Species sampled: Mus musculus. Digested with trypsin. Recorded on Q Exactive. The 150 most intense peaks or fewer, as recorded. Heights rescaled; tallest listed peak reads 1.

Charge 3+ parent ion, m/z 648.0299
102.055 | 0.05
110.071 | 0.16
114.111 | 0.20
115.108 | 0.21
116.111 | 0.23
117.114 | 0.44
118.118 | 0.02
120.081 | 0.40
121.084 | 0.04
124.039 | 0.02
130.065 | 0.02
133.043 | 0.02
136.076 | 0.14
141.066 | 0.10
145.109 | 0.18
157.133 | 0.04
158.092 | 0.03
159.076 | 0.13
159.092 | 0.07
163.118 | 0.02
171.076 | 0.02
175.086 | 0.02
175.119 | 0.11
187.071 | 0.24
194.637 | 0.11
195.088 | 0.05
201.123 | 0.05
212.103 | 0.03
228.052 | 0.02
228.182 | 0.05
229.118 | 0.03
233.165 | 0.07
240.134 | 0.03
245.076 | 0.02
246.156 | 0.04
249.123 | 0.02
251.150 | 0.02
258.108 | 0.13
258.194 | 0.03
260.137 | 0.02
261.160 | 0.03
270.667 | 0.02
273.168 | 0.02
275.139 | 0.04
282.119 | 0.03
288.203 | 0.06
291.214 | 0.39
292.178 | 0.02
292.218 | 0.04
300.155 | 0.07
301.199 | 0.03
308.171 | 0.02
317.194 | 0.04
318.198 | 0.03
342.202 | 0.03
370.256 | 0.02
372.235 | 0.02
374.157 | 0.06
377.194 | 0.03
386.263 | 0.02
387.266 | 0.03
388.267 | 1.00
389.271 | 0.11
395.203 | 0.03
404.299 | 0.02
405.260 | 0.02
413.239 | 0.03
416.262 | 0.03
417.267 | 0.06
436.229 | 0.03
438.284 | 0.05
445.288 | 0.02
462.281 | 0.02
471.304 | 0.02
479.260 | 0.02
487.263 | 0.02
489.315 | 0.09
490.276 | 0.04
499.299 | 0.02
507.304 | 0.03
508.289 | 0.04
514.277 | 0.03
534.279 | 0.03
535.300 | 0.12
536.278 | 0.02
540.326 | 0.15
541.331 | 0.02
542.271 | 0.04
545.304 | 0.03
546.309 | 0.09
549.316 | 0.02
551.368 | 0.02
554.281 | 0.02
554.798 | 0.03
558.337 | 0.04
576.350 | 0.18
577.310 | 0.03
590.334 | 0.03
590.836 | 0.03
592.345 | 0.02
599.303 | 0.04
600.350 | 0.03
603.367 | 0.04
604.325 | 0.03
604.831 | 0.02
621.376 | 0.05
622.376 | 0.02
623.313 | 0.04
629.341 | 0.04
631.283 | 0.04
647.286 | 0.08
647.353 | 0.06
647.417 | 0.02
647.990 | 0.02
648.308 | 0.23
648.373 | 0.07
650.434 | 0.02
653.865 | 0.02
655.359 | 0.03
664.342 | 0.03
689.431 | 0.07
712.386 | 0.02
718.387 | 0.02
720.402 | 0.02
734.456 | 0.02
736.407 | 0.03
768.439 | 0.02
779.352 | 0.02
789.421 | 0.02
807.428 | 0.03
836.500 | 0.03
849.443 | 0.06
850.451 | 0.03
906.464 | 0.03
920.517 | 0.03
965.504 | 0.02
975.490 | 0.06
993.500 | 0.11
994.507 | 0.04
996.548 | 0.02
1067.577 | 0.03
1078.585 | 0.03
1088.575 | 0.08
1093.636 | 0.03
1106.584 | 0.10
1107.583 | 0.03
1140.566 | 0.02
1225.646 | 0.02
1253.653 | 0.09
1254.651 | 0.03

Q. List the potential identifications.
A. {"GEALDLLHGSLFLSTPK(+144.10)": 0.99}

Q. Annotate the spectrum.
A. imm(E) at 102.06, imm(H) at 110.07, reporter at 114.11, reporter at 115.11, reporter at 116.11, reporter at 117.11, reporter+i at 118.12, imm(F) at 120.08, imm(F)+i at 121.08, tag ion at 145.11, a2 at 159.08, b2 at 187.07, y2²⁺ at 194.64, internal-HG at 195.09, internal-SL at 201.12, internal-LD at 229.12, internal-LF-CO at 233.17, internal-LH at 251.15, b3 at 258.11, internal-LF at 261.16, internal-HGS at 282.12, y1 at 291.21, y1+i at 292.22, internal-ALD at 300.16, internal-LHG at 308.17, internal-LDL at 342.20, y2-H2O at 370.26, y2 at 388.27, y2+i at 389.27, internal-LHGS at 395.20, internal-ALDL at 413.24, y3-H2O at 471.30, internal-DLLH at 479.26, y3 at 489.32, y4-H2O at 558.34, y4 at 576.35, b6 at 599.30, y5 at 689.43, b7 at 712.39, b14-H2O²⁺ at 718.39, y6 at 836.50, b8 at 849.44, b8+i at 850.45, b9 at 906.46, a10 at 965.50, b10-H2O at 975.49, b10 at 993.50, b10+i at 994.51, a11 at 1078.59, b11-H2O at 1088.58, y9 at 1093.64, b11 at 1106.58, b11+i at 1107.58, b12 at 1253.65, b12+i at 1254.65

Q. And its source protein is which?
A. L-lactate dehydrogenase C chain (Ldhc, P00342), residues 60 to 76.

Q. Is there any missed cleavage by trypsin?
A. There are none.

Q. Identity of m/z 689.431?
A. The peak at m/z 689.431 is the ion y5, which here means the last 5 residues (LSTPK), charge 1+.